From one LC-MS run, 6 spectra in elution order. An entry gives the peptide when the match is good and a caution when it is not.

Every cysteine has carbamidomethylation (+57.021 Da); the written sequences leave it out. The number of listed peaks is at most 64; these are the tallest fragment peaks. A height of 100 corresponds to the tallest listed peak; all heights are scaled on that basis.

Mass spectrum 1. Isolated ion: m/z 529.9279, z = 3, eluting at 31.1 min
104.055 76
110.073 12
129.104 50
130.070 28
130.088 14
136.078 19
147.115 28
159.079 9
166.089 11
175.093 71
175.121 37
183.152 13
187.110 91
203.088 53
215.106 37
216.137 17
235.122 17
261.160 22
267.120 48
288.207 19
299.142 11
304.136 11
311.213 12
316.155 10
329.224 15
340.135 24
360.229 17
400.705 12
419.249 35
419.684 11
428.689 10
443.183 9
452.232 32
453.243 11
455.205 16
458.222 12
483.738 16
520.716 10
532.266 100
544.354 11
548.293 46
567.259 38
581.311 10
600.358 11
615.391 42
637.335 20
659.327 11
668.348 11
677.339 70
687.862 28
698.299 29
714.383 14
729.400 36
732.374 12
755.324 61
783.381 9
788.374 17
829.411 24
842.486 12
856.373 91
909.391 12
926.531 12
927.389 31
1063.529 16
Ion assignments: y1+ +R = 175.121 | y2+ +L = 288.207 | y3+ +M = 419.249 | y4+ +E = 548.293 | y5+ +E = 677.339 | b5+ = 581.311 | b6+ +S = 668.348 | b7+ +N(+0.98) = 783.381 | y5-H2O+ = 659.327 | y6-NH3+ = 788.374 | immonium M = 104.055 | immonium H = 110.073
Rank 1: LTHTQSN(+0.98)QEEMLR
Match confidence: 90%
Matched intensity: 21%
Observed mass: 1586.762 Da
Stretches of unproven order: L1-Q5

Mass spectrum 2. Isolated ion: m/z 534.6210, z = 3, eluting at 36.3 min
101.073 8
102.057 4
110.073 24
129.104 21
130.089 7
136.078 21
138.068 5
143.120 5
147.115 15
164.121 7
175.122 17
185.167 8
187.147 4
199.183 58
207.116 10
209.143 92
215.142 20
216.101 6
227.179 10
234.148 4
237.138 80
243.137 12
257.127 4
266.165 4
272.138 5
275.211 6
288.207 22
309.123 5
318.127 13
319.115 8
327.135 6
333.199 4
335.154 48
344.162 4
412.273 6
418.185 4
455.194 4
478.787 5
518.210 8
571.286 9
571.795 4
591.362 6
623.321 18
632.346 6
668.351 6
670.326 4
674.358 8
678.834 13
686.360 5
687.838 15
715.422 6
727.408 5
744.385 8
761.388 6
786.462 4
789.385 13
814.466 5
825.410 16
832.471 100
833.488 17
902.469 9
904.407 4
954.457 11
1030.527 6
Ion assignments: y1+ +K = 147.115 | y2+ +K = 275.211 | y3+ +H = 412.273 | y5+ +MM = 674.358 | y6+ +D = 789.385 | y7+ +L = 902.469 | y8+ +Q = 1030.527 | y10++ +SQ = 623.321 | y11++ +E = 687.838 | y12++ +I = 744.385 | b2+ +LI = 227.179 | y1-H2O+ = 129.104 | y1-NH3+ = 130.089 | y9-NH3++ = 571.286 | y11-H2O++ = 678.834 | a2+ = 199.183 | int. SQQ = 344.162 | immonium Q = 101.073 | immonium E = 102.057 | immonium H = 110.073
Rank 1: LIESQQLDMMHKK at M+1
Match confidence: 99%
Matched intensity: 29%
Observed mass: 1600.841 Da (M+1 peak)
Stretches of unproven order: S4-Q5

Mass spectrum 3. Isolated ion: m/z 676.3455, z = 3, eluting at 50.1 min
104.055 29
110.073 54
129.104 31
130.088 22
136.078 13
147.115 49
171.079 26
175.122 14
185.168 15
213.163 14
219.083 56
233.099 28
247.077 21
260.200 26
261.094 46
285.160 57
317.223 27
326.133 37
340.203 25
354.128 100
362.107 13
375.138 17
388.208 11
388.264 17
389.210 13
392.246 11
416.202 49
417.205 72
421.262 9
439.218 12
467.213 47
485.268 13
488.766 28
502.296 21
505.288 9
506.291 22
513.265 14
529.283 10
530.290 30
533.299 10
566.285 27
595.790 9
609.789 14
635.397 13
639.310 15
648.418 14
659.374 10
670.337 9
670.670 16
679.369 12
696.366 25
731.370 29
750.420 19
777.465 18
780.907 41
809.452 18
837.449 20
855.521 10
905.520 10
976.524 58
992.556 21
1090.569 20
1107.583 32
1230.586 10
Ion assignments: y1+ +K = 147.115 | y2+ +L = 260.200 | y3+ +G = 317.223 | y5+ +SE = 533.299 | y6+ +Y = 696.366 | y7+ +I = 809.452 | y11++ = 639.310 | y13++ +LA = 731.370 | y14++ +V = 780.907 | y15++ +I = 837.449 | b3+ +(+27.99)-MGH = 354.128 | b4+ +I = 467.213 | b5+ +V = 566.285 | b6+ +L = 679.369 | b11++ = 609.789 | y1-H2O+ = 129.104 | y1-NH3+ = 130.088 | a3+ = 326.133 | a4+ = 439.218 | precursor-H2O+++ = 670.337 | precursor-NH3+++ = 670.670 | int. IV-CO = 185.168 | int. IV = 213.163 | immonium M = 104.055 | immonium H = 110.073 | immonium Y = 136.078
Rank 1: (+27.99)-MGHIVLAGCNHIYSEGLK
Match confidence: 85%
Alternative assignments: anything else 15%
Matched intensity: 45%
Observed mass: 2026.015 Da
Stretches of unproven order: M1-H3, G8-H11, S14-E15

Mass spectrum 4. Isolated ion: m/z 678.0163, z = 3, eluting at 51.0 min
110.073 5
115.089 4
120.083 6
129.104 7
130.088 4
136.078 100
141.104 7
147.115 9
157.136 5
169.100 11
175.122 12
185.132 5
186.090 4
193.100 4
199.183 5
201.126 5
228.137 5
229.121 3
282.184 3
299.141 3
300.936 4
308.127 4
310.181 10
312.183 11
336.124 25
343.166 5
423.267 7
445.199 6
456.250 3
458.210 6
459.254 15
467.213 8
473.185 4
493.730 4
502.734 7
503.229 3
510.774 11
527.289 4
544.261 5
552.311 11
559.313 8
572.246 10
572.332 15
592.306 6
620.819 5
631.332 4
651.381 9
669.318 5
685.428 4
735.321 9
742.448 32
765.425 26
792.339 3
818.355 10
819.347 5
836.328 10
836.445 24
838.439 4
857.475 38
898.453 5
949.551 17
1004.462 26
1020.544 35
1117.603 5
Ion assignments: no ion series assigned
Rank 1: not identified
Observed mass: 2031.027 Da

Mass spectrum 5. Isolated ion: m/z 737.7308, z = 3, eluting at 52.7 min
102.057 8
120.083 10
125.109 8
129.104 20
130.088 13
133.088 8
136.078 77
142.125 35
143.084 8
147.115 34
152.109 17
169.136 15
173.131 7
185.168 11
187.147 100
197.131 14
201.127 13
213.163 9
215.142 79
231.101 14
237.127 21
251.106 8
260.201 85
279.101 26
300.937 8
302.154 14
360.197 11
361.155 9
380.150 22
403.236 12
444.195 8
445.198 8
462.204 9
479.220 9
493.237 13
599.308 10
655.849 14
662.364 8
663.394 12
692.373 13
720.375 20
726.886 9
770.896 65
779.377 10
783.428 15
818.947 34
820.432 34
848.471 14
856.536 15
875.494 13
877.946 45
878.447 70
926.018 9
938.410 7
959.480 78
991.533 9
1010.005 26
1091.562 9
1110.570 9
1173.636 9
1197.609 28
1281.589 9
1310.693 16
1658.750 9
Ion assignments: y8+ = 856.536 | y12++ = 662.364 | y13++ +E = 726.886 | y14++ +L = 783.428 | y15++ +A = 818.947 | y16++ +I = 875.494 | y17++ +T = 926.018 | b2+ +AA = 143.084 | b3+ +W(+31.99) = 361.155 | b4+ +T = 462.204 | b4-H2O+ = 444.195 | immonium E = 102.057
Rank 1: AAW(+31.99)TIALESQDHPTALVLSR
Match confidence: 40%
Alternative assignments: anything else 60%
Observed mass: 2210.171 Da

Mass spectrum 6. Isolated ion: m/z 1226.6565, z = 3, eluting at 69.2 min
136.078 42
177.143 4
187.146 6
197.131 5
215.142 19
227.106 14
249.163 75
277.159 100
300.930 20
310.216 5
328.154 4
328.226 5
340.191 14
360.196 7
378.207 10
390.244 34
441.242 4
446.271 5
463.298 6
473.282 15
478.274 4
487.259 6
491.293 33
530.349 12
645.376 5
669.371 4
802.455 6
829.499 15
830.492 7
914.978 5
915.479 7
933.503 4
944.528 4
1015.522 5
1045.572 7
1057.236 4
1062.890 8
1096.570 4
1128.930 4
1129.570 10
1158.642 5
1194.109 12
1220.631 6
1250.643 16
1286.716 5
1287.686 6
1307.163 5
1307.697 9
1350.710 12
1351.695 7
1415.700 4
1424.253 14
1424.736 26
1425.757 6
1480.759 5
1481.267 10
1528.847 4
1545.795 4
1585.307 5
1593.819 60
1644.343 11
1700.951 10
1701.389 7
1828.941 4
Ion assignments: y4+ = 530.349 | y5+ +D = 645.376 | y7+ +AI = 829.499 | y8+ +D = 944.528 | y9+ +T = 1045.572 | y10+ +L = 1158.642 | y11+ +Q = 1286.716 | y13+ +EI = 1528.847 | y17+ = 1828.941 | y17++ = 914.978 | y21++ = 1129.570 | y22++ +E = 1194.109 | y23++ +L = 1250.643 | y24++ +L = 1307.163 | y25++ +S = 1350.710 | y26++ +F = 1424.253 | y27++ +I = 1480.759 | y29++ +PE = 1593.819 | y30++ +T = 1644.343 | y30+++ = 1096.570 | b2+ +YL = 277.159 | b3+ +L = 390.244 | b4+ +T = 491.293 | y26-NH3++ = 1415.700 | y29-NH3++ = 1585.307 | b4-H2O+ = 473.282 | a2+ = 249.163 | a4+ = 463.298 | precursor-NH3+++ = 1220.631 | int. LT-CO = 187.146 | int. LT-H2O = 197.131 | int. LT = 215.142 | int. PE = 227.106 | int. LLT-H2O = 310.216 | int. TPE = 328.154 | int. LLT = 328.226 | int. PEI = 340.191 | int. PEIF = 487.259 | immonium Y = 136.078 | y17++ iso1 = 915.479 | y27++ iso1 = 1481.267
Rank 1: YLLTPEIFSLLETQEAGAGDEIQLTDAIDRLNK at M+1
Match confidence: 99%
Matched intensity: 79%
Observed mass: 3676.948 Da (M+1 peak)
Stretches of unproven order: Y1-L2, P5-E6, T13-A16, G17-D20, E21-I22, A27-I28, R30-K33

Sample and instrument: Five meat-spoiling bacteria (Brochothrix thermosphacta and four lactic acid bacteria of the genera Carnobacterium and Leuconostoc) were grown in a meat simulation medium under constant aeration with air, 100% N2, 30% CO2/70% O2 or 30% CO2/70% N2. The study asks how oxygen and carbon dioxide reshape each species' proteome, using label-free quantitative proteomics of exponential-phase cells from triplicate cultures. Recorded for this sample: material: bacterial cells; medium: meat simulation medium; time: exponential growth phase. Protease for the digest: trypsin. Spectra were recorded on Q Exactive HF-X using HCD fragmentation.